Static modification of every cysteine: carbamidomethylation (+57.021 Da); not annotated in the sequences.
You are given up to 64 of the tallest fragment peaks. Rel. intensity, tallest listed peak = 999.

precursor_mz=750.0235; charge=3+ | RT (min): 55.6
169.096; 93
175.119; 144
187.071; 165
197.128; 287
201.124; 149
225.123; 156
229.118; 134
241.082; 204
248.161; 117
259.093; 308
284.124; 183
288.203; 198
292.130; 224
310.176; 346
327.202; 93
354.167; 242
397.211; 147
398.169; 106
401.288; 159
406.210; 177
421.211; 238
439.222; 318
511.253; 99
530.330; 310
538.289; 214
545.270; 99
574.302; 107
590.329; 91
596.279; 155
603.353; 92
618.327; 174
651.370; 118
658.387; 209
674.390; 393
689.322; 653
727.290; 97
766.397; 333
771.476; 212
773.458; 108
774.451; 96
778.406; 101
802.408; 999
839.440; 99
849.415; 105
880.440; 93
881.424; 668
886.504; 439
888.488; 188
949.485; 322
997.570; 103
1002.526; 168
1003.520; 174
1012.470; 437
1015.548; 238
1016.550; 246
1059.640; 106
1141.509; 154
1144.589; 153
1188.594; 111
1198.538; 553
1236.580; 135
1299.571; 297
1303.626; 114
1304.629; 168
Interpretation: KYNPADIFTGEMDDLVEYK [confident]
Calculated mass: 2247.0406 Da
Precursor error: +3.6 ppm
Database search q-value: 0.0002
Protein's organism: Anaerostipes caccae
Precursor neutral mass: 2247.049 Da
Stretches of unproven order: K1-N3, P4-A5, Y18-K19
What each peak is:
internal PA	169.096
internal AD	187.071
internal DI-CO	201.124
internal DI	229.118
internal PAD	284.124
y2	310.176
internal PADI	397.211
internal NPAD	398.169
b3	406.210
y3-H2O	421.211
y3	439.222
y4	538.289
b10-H2O^2+	545.270
b5	574.302
y5	651.370
b6	689.322
y6	766.397
b7	802.408
y7	881.424
b8	949.485
y8	1012.470
y9	1141.509
y10	1198.538
b11	1236.580
y11	1299.571

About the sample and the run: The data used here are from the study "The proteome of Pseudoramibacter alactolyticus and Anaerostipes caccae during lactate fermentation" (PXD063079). The study covers Anaerostipes caccae and Pseudoramibacter alactolyticus. Experimental condition: material: cells; time: mid-exponential phase. Proteins were cut into peptides with trypsin. Spectra from Q Exactive, fragmentation method HCD.